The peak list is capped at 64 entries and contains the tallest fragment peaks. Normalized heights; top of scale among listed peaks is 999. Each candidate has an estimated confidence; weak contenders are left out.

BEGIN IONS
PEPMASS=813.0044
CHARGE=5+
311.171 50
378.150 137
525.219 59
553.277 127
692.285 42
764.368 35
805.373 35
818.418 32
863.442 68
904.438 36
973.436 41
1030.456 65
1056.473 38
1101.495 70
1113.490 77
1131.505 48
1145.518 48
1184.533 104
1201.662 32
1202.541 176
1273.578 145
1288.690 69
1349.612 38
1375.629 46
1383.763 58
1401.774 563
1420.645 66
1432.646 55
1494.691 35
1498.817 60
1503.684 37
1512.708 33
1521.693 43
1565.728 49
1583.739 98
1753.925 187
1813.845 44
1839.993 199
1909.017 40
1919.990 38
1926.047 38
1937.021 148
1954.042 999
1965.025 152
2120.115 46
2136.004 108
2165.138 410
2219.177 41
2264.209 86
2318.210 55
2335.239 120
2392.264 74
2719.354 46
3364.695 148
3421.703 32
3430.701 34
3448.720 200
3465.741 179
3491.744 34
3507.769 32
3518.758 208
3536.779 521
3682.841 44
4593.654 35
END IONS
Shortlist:
  SLSW(+31.99)ADLVQKKIPPPFNPNVAGPDDIRNFDTAFTEE (35%)
Precursor neutral mass: 4059.986 Da
Assigned peaks:
b17	1954.042
b12	1401.774
b32	3536.779
b19	2165.138
b32-H2O	3518.758
b31-NH3	3448.720
b16	1839.993
b31	3465.741
b17-NH3	1937.021
b30	3364.695
y23-NH3++	1273.578
y3	378.150
internal PPPFN	553.277
b21	2335.239
b20	2264.209
b22	2392.264
b11	1288.690
b13	1498.817
y4	525.219
b12-H2O	1383.763
b21-NH3	2318.210
internal PNV	311.171
b25	2719.354
b6	692.285
a17	1926.047
b8	904.438
b7	805.373

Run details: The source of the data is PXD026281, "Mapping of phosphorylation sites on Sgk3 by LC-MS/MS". Biological source: Homo sapiens. The study maps phosphorylation sites on recombinant human Sgk3 kinase purified from two expression hosts, insect Sf9 cells and human HEK 293T cells, to check stimulation loop, turn motif and hydrophobic motif phosphorylation. Each purified protein was digested with GluC and analysed by LC-MS/MS. Sample conditions: strain: Sf9 insect cells (expression host); material: purified recombinant Sgk3 protein; extract: GluC digest. Digestion protease: Glu-C. Note that the instrument was Q Exactive. The software merged each recognised isotope cluster into one peak at charge 1.